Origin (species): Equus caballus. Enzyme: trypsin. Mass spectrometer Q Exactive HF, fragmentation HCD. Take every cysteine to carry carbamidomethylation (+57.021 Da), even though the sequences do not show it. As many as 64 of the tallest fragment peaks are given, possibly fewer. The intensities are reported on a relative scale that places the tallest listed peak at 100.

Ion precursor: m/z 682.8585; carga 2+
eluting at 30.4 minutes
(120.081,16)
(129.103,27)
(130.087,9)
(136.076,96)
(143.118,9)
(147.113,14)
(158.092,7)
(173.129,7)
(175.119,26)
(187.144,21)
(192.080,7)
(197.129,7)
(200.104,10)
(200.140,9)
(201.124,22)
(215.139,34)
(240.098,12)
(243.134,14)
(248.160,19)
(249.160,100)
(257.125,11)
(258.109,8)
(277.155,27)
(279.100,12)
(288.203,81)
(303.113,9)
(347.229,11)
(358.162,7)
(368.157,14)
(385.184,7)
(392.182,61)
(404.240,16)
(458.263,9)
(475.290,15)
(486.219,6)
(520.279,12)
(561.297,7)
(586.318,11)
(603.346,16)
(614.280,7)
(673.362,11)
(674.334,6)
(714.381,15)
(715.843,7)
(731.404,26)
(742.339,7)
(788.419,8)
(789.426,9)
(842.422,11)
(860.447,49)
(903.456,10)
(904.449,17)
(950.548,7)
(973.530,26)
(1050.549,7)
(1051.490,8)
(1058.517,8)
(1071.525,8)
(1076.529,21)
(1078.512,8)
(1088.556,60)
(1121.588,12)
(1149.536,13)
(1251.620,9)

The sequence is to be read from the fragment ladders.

For precursor m/z 682.8585 and charge 2+: neutral mass 1363.702 Da.

y ladder, read from the C-terminal end, beginning with water plus a proton (19.018):
y1 147.113: +128.095 = K
y2 248.160: +101.047 = T
y3 347.229: +99.069 = V
y4 475.290: +128.061 = Q
y5 603.346: +128.056 = Q
y6 731.404: +128.058 = Q
y7 860.447: +129.043 = E
y8 973.530: +113.083 = L/I
y9 1088.556: +115.026 = D
y10 1251.620: +163.064 = Y
Last y ion to MH+: 113.09 = L/I

From a start of one proton (1.007), the b ions read from the N-terminal end:
b2 277.155: +276.148 = a gap (could be L/I + Y, in either order)
b3 392.182: +115.027 = D

Sequence matched: LYDIEQQQVTK (theoretical mass 1363.698 Da). Note that the steps do not separate L from I.

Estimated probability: 99%
Labelled peaks: y1-H2O at 129.103, y1-NH3 at 130.087, imm. Y at 136.076, y1 at 147.113, internal VT-CO at 173.129, internal VT at 201.124, internal IE-CO at 215.139, internal EQ-H2O at 240.098, internal IE at 243.134, y2 at 248.160, a2 at 249.160, internal QQ at 257.125, internal EQ at 258.109, b2 at 277.155, y3 at 347.229, internal DIE at 358.162, internal QQQ at 385.184, b3 at 392.182, y4-NH3 at 458.263, y4 at 475.290, internal DIEQ at 486.219, y5-NH3 at 586.318, y5 at 603.346, y6-NH3 at 714.381, y6 at 731.404, y7 at 860.447, y8 at 973.530, y9-NH3 at 1071.525, y9 at 1088.556, y10 at 1251.620